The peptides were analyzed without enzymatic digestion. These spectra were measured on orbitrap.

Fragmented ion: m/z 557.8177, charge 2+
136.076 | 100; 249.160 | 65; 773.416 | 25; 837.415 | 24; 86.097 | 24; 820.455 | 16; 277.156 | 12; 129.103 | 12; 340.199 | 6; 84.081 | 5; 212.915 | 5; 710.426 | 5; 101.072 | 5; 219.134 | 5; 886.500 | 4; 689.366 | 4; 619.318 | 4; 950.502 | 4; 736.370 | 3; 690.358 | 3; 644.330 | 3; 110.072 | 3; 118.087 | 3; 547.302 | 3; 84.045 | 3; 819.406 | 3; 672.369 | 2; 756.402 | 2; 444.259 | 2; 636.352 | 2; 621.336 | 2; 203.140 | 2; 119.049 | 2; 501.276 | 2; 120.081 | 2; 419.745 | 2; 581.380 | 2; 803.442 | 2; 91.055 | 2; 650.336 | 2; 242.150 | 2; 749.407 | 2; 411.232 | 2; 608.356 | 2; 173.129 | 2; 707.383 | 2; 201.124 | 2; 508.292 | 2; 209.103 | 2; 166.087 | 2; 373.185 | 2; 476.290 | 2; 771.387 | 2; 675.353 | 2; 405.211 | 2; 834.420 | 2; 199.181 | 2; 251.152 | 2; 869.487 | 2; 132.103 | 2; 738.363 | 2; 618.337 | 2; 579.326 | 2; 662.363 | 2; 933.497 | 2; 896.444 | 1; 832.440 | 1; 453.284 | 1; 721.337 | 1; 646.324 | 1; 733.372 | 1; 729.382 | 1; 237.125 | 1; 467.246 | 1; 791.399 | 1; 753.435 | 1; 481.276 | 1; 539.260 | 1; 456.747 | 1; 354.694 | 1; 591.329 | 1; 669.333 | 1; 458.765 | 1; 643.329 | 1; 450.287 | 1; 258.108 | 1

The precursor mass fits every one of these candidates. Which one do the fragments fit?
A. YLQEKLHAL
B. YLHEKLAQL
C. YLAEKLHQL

The answer is A, YLQEKLHAL. Count of matched b and y ions: 12 for A, 4 for B and 4 for C.

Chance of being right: 99%
Peak annotations: 84.045 -> imm(E-H2O); 84.081 -> imm(K-NH3); 86.097 -> imm(L/I); 101.072 -> imm(Q); 110.072 -> imm(H); 132.103 -> y1; 136.076 -> imm(Y); 203.140 -> y2; 209.103 -> int. HA; 242.150 -> int. LQ; 249.160 -> a2; 251.152 -> int. LH; 258.108 -> int. QE; 277.156 -> b2; 340.199 -> y3; 405.211 -> b3; 411.232 -> y7-NH3++; 419.745 -> y7++; 450.287 -> int. KLHA; 453.284 -> y4; 456.747 -> b7++; 476.290 -> y8++; 508.292 -> int. EKLH; 581.380 -> y5; 662.363 -> b5; 710.426 -> y6